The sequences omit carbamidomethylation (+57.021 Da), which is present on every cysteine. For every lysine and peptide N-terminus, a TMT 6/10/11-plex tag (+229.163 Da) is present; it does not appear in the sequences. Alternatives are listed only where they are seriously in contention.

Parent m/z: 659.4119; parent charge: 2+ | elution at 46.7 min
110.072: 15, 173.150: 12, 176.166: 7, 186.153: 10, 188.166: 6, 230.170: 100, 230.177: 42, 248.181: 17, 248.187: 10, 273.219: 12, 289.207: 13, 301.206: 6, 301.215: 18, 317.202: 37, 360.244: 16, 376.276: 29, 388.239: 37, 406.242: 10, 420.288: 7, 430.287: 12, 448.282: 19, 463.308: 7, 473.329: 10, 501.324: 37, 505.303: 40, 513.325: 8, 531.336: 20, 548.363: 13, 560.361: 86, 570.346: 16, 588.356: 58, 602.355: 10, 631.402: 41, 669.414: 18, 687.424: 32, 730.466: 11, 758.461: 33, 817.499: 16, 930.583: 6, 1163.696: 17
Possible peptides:
#1 SALSVAPSK | 99%
Modified residues: only the fixed ones
Monoisotopic mass: 1316.8069 Da
Precursor mass error: +1.7 ppm
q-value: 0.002
Species: Homo sapiens
Specificity: one end was not made by the enzyme
Peak assignments:
whole tag 230.170
a1 289.207
b1 317.202
a2 360.244
y1 376.276
b2 388.239
y2 463.308
a3 473.329
b3 501.324
y3 560.361
b4-H2O 570.346
b4 588.356
y4 631.402
b5-H2O 669.414
b5 687.424
y5 730.466
b6 758.461
y6 817.499
y7 930.583

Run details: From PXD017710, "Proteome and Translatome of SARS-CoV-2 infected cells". The sample was taken from Homo sapiens. enzyme=trypsin. Data were collected with HCD fragmentation on Q Exactive HF.